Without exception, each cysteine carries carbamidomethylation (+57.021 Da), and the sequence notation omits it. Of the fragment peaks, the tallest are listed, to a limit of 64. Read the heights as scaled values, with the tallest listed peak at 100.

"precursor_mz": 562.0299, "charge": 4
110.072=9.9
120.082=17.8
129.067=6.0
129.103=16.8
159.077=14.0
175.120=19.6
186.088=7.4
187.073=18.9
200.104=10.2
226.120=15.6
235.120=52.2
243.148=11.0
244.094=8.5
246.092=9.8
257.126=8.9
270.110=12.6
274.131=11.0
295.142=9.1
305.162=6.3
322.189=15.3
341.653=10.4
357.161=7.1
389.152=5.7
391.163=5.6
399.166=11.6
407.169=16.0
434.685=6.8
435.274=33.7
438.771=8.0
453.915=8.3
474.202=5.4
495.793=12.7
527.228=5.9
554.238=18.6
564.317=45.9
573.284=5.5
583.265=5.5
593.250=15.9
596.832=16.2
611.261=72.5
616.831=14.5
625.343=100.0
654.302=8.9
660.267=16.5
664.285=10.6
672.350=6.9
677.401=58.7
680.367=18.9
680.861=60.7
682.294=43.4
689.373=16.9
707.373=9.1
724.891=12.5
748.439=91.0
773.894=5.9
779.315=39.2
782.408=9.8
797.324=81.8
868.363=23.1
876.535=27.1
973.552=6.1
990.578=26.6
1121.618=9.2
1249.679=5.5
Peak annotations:
Imm-H 110.072
Imm-F 120.082
internal GA 129.067
internal AD-CO 159.077
y1 175.120
internal QG 186.088
internal AD 187.073
internal AQ 200.104
b2 235.120
internal NK 243.148
internal GAD 244.094
internal MN 246.092
internal AQG 257.126
internal PGD 270.110
b3-H2O 274.131
y2-NH3 305.162
y2 322.189
b7^2+ 341.653
internal DFGA 391.163
b8^2+ 399.166
b4 407.169
b9^2+ 434.685
y3 435.274
y7^2+ 438.771
internal PGDFG 474.202
y8^2+ 495.793
b11^2+ 527.228
b5 554.238
y4 564.317
a6 583.265
b6-H2O 593.250
y10^2+ 596.832
b6 611.261
y11-NH3^2+ 616.831
y11^2+ 625.343
a7 654.302
b7-H2O 664.285
y5 677.401
y12-H2O^2+ 680.367
y12-NH3^2+ 680.861
b7 682.294
y12^2+ 689.373
y13^2+ 724.891
y6 748.439
y14-NH3^2+ 773.894
b8-H2O 779.315
y14^2+ 782.408
b8 797.324
b9 868.363
y7 876.535
y8-NH3 973.552
y8 990.578
y9 1121.618
y11 1249.679
Putative IDs:
* HPGDFGADAQGAMNKALELFR | 0.99
Molecular formula: C98H149N29O30S
Theoretical neutral mass: 2244.0746 Da
Explained intensity: 92%
Cleavages seen: 18 of 20
Taxon: Homo sapiens
Precursor neutral mass: 2244.090 Da

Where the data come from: Sample species: Homo sapiens. The protease here was trypsin. Frag. method: HCD.